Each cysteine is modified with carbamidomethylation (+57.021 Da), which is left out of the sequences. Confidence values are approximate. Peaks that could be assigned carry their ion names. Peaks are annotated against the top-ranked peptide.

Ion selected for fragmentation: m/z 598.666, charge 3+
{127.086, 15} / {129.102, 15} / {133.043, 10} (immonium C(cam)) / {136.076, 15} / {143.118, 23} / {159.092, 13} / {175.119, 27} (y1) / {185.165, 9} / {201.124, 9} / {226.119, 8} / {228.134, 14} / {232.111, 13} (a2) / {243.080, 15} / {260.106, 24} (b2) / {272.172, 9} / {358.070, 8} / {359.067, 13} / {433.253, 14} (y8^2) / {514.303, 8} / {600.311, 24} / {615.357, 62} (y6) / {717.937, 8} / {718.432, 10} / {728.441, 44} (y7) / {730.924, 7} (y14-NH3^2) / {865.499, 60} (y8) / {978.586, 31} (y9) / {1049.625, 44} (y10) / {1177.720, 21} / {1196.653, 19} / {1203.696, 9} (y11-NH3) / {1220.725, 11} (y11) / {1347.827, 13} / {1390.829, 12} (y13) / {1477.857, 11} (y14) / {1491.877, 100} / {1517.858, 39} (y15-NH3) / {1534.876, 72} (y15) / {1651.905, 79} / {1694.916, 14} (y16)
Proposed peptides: {"VCGSGLK[+43.0058]ALHLGAQAIR": "85%", "another sequence or form": "15%"}
PTMs: carbamylation on K7
Elemental formula: C76H132N26O22S
Theoretical neutral mass: 1792.9730 Da
Matched intensity: 53%
Cleavages seen: 11 of 16
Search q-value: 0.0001
Taxon: Pseudomonas aeruginosa
Measured neutral mass: 1792.976 Da
Order not shown by the fragments: G5-L6, G12-I16

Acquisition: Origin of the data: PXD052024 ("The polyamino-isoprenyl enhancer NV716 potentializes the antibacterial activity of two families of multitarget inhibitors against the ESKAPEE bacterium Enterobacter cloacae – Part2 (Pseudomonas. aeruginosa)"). The specimen is from Pseudomonas aeruginosa BWHPSA046. Recorded for this sample: strain: PAO1; material: total cell lysate; extract: streptavidin enrichment of desthiobiotin-clicked proteins. Proteins were digested with trypsin. The mass spectrometer used for acquisition was Q Exactive Plus. Multiply charged fragments may be listed at their singly charged m/z, since the data were charge-deconvoluted.